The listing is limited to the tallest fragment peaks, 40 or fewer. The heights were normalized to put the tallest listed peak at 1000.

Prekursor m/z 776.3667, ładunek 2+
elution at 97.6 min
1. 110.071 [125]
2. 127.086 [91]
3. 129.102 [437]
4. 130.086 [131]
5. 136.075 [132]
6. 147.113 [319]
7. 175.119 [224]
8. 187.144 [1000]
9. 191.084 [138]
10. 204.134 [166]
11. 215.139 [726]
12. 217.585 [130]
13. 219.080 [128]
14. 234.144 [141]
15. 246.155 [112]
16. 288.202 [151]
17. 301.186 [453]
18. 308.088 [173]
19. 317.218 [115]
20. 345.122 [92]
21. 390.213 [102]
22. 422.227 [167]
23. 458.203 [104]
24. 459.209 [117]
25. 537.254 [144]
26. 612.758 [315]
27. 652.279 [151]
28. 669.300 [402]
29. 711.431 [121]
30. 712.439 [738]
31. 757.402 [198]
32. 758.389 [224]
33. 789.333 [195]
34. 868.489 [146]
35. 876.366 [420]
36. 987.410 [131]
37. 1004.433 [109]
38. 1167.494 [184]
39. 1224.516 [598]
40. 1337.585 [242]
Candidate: TLIGYQSHDDTSSK
Confidence in the match: secure
Other contenders: none
Modifications: none; Molecular formula: C65H102N18O26; Calculated mass: 1550.7213 Da; Matched intensity: 62%; Observed mass: 1550.719 Da
Peaks accounted for: {"imm. H": 110.071, "y1-H2O": 129.102, "y1-NH3": 130.086, "imm. Y": 136.075, "y1": 147.113, "a2": 187.144, "b2": 215.139, "y2": 234.144, "y4": 422.227, "y5": 537.254, "y11 2+": 612.758, "y6": 652.279, "y12 2+": 669.300, "y7": 789.333, "y8": 876.366, "y9-NH3": 987.410, "y9": 1004.433, "y10": 1167.494, "y11": 1224.516, "y12": 1337.585}

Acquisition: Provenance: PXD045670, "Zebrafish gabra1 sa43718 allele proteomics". Source organism: Danio rerio. Experimental condition: material: whole brain homogenate. The peptides come from proteins digested with trypsin. Note that the instrument was Q Exactive.